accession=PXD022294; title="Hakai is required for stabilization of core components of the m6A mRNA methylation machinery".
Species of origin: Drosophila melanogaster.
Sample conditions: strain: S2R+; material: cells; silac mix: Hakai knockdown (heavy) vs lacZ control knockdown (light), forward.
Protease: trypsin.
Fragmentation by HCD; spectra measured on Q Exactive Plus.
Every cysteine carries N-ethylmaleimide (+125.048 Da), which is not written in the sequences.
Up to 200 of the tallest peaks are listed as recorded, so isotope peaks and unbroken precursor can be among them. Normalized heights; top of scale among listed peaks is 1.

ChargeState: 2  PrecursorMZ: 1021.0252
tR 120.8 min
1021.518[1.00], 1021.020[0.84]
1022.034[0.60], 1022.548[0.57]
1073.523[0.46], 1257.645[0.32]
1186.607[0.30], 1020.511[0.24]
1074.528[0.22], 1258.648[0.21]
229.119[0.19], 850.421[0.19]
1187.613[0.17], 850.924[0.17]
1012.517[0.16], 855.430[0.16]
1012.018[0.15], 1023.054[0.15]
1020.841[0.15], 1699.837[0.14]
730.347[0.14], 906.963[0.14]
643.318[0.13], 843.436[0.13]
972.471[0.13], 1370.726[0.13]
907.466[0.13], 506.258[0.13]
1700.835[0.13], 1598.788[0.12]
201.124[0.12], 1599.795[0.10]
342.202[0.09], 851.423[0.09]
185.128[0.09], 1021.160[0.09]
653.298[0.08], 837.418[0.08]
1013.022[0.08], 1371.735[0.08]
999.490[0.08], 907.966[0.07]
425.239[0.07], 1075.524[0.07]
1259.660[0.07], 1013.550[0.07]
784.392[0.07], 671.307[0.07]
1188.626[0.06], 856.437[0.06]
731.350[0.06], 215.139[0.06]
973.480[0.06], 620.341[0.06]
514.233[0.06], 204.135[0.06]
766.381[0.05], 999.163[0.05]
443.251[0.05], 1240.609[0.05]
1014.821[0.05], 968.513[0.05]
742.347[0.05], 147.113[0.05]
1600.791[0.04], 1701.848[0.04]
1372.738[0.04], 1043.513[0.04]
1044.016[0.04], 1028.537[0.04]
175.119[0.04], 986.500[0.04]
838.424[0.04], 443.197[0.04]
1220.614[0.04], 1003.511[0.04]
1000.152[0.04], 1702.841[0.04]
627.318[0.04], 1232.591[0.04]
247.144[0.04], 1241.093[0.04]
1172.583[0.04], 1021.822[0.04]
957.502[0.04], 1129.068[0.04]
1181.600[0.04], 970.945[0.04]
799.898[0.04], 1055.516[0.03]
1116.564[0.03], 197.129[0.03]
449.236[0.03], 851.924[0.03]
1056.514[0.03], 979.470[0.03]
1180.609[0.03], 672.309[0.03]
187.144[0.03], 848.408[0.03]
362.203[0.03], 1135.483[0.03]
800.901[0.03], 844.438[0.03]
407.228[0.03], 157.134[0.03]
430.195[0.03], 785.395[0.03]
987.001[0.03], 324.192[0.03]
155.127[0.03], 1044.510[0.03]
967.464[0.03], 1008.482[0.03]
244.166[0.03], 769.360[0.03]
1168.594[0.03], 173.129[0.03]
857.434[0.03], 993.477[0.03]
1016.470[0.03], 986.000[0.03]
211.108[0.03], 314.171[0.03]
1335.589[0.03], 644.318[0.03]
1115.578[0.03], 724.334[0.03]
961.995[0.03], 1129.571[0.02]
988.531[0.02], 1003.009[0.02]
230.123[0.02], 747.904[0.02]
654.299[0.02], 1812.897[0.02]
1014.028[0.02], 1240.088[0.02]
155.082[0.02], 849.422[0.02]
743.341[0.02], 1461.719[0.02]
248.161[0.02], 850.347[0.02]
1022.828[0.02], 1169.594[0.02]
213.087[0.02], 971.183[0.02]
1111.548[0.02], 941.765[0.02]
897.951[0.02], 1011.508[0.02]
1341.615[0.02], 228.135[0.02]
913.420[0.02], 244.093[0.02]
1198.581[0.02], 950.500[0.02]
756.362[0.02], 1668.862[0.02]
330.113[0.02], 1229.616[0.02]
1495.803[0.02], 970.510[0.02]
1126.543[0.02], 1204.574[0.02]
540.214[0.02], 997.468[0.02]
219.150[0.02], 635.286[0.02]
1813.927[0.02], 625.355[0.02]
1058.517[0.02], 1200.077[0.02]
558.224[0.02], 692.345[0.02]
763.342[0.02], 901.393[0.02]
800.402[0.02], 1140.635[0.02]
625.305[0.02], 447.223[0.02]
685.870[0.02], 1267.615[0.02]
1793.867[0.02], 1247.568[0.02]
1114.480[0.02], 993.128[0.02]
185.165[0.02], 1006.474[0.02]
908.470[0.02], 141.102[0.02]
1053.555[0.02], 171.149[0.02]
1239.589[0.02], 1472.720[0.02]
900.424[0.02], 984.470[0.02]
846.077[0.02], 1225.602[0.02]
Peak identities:
m/z 147.113: y1
m/z 157.134: internal-LA-CO
m/z 185.128: internal-LA
m/z 187.144: internal-IT-CO
m/z 197.129: internal-IT-H2O
m/z 201.124: a2
m/z 211.108: b2-H2O
m/z 215.139: internal-IT
m/z 229.119: b2
m/z 230.123: b2 M+1
m/z 248.161: y2
m/z 324.192: b3-H2O
m/z 330.113: internal-TC
m/z 342.202: b3
m/z 362.203: y3
m/z 425.239: b4-H2O
m/z 443.197: internal-ITC
m/z 443.251: b4
m/z 449.236: y4
m/z 506.258: y5
m/z 514.233: internal-TCLA
m/z 625.305: y6-H2O
m/z 643.318: y6
m/z 644.318: y6 M+1
m/z 653.298: b5-H2O
m/z 654.299: b5-H2O M+1
m/z 671.307: b5
m/z 672.309: b5 M+1
m/z 685.870: y13++
m/z 730.347: y7
m/z 731.350: y7 M+1
m/z 766.381: b6-H2O
m/z 784.392: b6
m/z 785.395: b6 M+1
m/z 799.898: y14++
m/z 800.402: y14++ M+1
m/z 800.901: y14++ M+2
m/z 837.418: b7-H2O
m/z 838.424: b7-H2O M+1
m/z 843.436: y8
m/z 844.438: y8 M+1
m/z 850.421: y15++
m/z 850.924: y15++ M+1
m/z 851.423: y15++ M+2
m/z 851.924: y15++ M+3
m/z 855.430: b7
m/z 856.437: b7 M+1
m/z 857.434: b7 M+2
m/z 897.951: y16-H2O++
m/z 906.963: y16++
m/z 907.466: y16++ M+1
m/z 907.966: y16++ M+2
m/z 908.470: y16++ M+3
m/z 950.500: b8-H2O
m/z 968.513: b8
m/z 972.471: y9
m/z 973.480: y9 M+1
m/z 1012.018: precursor-H2O++
m/z 1012.517: precursor-H2O++ M+1
m/z 1013.022: precursor-H2O++ M+2
m/z 1021.020: precursor++
m/z 1021.518: precursor++ M+1
m/z 1055.516: y10-H2O
m/z 1056.514: y10-H2O M+1
m/z 1073.523: y10
m/z 1074.528: y10 M+1
m/z 1075.524: y10 M+2
m/z 1168.594: y11-H2O
m/z 1169.594: y11-H2O M+1
m/z 1186.607: y11
m/z 1187.613: y11 M+1
m/z 1188.626: y11 M+2
m/z 1240.609: y12-NH3
m/z 1257.645: y12
m/z 1258.648: y12 M+1
m/z 1259.660: y12 M+2
m/z 1370.726: y13
m/z 1371.735: y13 M+1
m/z 1372.738: y13 M+2
m/z 1598.788: y14
m/z 1599.795: y14 M+1
m/z 1600.791: y14 M+2
m/z 1699.837: y15
m/z 1700.835: y15 M+1
m/z 1701.848: y15 M+2
m/z 1702.841: y15 M+3
m/z 1793.867: b16
Potential peptides: {"EVITCLAITELSHGSNTK": 0.99}
Elemental formula: C87H145N23O31S
Theoretical neutral mass: 2040.0198 Da
Explained intensity: 65%
Bonds covered: 16 of 17
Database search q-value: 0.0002
Neutral mass: 2040.036 Da
Order taken from the database: E1-V2